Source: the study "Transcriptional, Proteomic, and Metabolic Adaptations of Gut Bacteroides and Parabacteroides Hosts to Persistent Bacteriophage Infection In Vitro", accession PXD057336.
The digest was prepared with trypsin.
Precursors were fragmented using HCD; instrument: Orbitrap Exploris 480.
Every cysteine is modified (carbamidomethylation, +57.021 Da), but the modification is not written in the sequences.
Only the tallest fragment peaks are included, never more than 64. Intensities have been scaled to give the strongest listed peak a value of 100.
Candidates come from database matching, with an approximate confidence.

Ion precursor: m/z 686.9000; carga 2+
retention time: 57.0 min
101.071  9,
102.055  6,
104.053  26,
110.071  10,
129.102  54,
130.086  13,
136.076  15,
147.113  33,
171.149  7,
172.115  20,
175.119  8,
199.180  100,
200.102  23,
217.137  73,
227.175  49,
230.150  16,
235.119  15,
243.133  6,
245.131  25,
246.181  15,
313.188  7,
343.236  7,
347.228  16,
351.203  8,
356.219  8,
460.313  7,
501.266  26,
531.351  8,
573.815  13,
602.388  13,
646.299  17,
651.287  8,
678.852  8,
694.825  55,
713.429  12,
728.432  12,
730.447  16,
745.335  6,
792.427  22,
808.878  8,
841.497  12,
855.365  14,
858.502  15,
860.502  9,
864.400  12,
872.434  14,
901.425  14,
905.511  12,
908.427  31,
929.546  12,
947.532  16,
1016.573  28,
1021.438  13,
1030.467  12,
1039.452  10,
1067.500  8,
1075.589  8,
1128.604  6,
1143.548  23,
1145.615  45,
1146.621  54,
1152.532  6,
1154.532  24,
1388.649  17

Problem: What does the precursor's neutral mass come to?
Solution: The neutral mass is 1371.785 Da, from (m/z − 1.00728) × 2.

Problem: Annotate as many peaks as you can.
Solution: y1 = 175.119, y6 = 713.429, y7 = 860.502, y8 = 947.532, y9 = 1075.589, y10 = 1146.621, y10++ = 573.815, b2 = 227.175, y10-H2O = 1128.604, a2 = 199.180, int. IAQ = 313.188, Q immonium = 101.071, E immonium = 102.055

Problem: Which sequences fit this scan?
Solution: IIAQSFAEIKPR
Confidence: 95%
Further peaks fit a co-eluting peptide: LIESAQQAAITVK, charge 2, m/z 686.39; its peaks: y1 = 147.113, y2 = 246.181, y3 = 347.228, b3 = 356.219, y4 = 460.313, y5 = 531.351, y6 = 602.388, y7 = 730.447, y8 = 858.502, y9 = 929.546, y10 = 1016.573, y11 = 1145.615